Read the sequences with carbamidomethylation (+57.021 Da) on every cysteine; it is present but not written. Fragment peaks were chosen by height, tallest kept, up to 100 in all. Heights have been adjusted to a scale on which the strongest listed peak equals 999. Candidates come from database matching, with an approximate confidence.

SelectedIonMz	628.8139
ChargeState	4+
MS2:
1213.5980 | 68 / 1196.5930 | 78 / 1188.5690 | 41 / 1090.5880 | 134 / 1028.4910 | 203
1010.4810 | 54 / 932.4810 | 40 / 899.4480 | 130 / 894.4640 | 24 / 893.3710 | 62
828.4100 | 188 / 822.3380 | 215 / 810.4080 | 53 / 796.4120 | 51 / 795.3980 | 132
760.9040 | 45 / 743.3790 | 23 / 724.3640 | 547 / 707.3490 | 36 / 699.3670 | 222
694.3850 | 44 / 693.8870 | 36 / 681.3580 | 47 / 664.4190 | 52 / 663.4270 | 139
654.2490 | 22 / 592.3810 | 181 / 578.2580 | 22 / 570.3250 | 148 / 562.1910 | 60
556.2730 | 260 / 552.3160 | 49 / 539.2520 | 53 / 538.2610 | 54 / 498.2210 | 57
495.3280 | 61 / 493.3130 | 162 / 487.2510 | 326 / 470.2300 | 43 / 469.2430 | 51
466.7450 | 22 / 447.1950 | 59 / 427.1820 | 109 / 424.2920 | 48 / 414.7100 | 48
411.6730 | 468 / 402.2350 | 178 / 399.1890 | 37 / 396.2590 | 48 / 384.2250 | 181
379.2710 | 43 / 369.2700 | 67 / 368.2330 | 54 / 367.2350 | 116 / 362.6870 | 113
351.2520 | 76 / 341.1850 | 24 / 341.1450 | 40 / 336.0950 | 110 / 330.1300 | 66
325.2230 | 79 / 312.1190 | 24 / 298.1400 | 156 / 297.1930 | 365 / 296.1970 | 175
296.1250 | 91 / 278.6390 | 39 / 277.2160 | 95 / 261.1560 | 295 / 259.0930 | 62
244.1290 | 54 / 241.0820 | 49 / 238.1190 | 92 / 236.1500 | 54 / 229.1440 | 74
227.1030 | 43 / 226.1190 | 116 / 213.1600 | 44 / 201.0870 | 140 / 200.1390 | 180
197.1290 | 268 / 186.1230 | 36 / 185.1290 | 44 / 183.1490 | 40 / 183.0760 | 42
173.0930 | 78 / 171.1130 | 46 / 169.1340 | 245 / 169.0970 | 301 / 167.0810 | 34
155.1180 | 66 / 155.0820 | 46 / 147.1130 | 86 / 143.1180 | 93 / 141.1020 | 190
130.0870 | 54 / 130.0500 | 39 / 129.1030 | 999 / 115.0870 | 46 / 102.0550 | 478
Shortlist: {"KTATPAEEAEPAKPVVAPAS(ph)PENK": 0.99}
PTMs: phosphorylation on S20 | Mass error: +0.3 ppm | Bond coverage: 14 of 23 | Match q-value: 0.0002 | Measured neutral mass: 2511.226 Da | Residues whose order the peaks leave open: K1-T4, P5-A6, P11-K13, P14-V15, P18-A19, P21-E22
Fragment assignments:
mz,ion
129.1030,y1-H2O
724.3640,y7-H3PO4
102.0550,Imm-E
411.6730,y7^2
297.1930,internal PAK
487.2510,y4
169.0970,internal PA
261.1560,y2
197.1290,internal PV
556.2730,y5-H3PO4
169.1340,internal PV-CO
699.3670,b7
822.3380,y7
1028.4910,b10
141.1020,internal PA-CO
828.4100,b8
592.3810,internal PAKPVV
384.2250,b4-H2O
200.1390,internal AK
402.2350,b4
296.1970,internal PVV
493.3130,internal PAKPV
298.1400,internal PAE
570.3250,b6
201.0870,internal AE
1090.5880,y11-H3PO4
899.4480,b9
367.2350,internal PVVA
362.6870,y7-H3PO4^2
336.0950,internal PAS(ph)
427.1820,internal PAEE
143.1180,internal VA-CO
147.1130,y1
325.2230,internal KPV
173.0930,internal TA
330.1300,internal AEE
259.0930,internal EE
893.3710,y8
562.1910,internal PAS(ph)PE
447.1950,y8^2
498.2210,internal PAEEA
130.0870,y1-NH3
244.1290,y4^2
1010.4810,b10-H2O
810.4080,b8-H2O
469.2430,y4-H2O
241.0820,internal EE-H2O
552.3160,b6-H2O
424.2920,internal KPVV
414.7100,b8^2
396.2590,internal AKPV
681.3580,b7-H2O
171.1130,internal VA
155.0820,internal TA-H2O
760.9040,b15^2
694.3850,y14-H3PO4^2 isotope
227.1030,internal EP
470.2300,y4-NH3
183.0760,internal AE-H2O
1188.5690,y11
341.1450,internal PEN
278.6390,y5-H3PO4^2
399.1890,internal TPAE
693.8870,y14-H3PO4^2
312.1190,internal AEE-H2O
341.1850,b7-H2O^2
654.2490,y5

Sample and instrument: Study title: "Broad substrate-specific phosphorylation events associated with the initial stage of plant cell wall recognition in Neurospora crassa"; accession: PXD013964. Sample source (organism): Neurospora crassa. Proteolysis: trypsin. Tandem mass spectra were obtained on Q Exactive.